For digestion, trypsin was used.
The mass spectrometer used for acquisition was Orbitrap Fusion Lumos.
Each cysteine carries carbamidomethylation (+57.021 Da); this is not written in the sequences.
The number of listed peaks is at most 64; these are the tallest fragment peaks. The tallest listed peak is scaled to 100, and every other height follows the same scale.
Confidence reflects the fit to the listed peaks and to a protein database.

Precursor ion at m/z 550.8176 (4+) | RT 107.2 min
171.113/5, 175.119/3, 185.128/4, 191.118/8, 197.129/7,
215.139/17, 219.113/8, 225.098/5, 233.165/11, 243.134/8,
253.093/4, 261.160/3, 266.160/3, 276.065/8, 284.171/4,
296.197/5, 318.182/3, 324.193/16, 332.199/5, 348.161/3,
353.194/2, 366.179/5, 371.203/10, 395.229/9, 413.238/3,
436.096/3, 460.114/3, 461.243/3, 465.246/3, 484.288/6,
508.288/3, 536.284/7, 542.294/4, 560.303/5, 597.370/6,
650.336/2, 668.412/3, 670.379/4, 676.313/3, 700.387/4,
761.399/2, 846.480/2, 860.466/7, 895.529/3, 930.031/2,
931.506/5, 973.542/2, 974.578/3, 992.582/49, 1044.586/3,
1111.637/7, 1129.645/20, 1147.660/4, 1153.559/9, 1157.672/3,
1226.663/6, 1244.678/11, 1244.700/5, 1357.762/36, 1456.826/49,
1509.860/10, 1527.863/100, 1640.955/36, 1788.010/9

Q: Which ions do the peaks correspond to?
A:
- y2, 284.171
- y3, 371.203
- y4, 484.288
- y5, 597.370
- y6, 668.412
- y8, 895.529
- y9, 992.582
- y10, 1129.645
- y11, 1244.678
- y12, 1357.762
- y13, 1456.826
- y14, 1527.863
- y15, 1640.955
- y16, 1788.010
- y17²⁺, 930.031
- b2, 243.134
- b4, 413.238
- b5, 560.303
- y2-H2O, 266.160
- y3-H2O, 353.194
- y9-H2O, 974.578
- y10-H2O, 1111.637
- y11-H2O, 1226.663
- y12-H2O²⁺, 670.379
- y14-H2O, 1509.860
- b3-H2O, 324.193
- b4-H2O, 395.229
- b5-H2O, 542.294
- a2, 215.139
- internal VA, 171.113
- internal IA, 185.128
- internal AF-CO, 191.118
- internal AF, 219.113
- internal SH, 225.098
- internal FI-CO, 233.165
- internal DH, 253.093
- internal FI, 261.160
- internal VAF, 318.182
- internal AFI, 332.199
- internal LDH, 366.179
- internal VLDH, 465.246

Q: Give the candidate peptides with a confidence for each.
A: ELVAFIAVLDHPNLALLSHK (confident)

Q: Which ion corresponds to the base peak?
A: m/z 1527.863 is y14: the last 14 residues (AVLDHPNLALLSHK), charge 1+.

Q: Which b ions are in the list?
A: b2, b4 and b5.

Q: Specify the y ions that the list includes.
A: y2, y3, y4, y5, y6, y8, y9, y10, y11, y12, y13, y14, y15, y16 and y17.

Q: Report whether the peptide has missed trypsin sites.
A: No, none.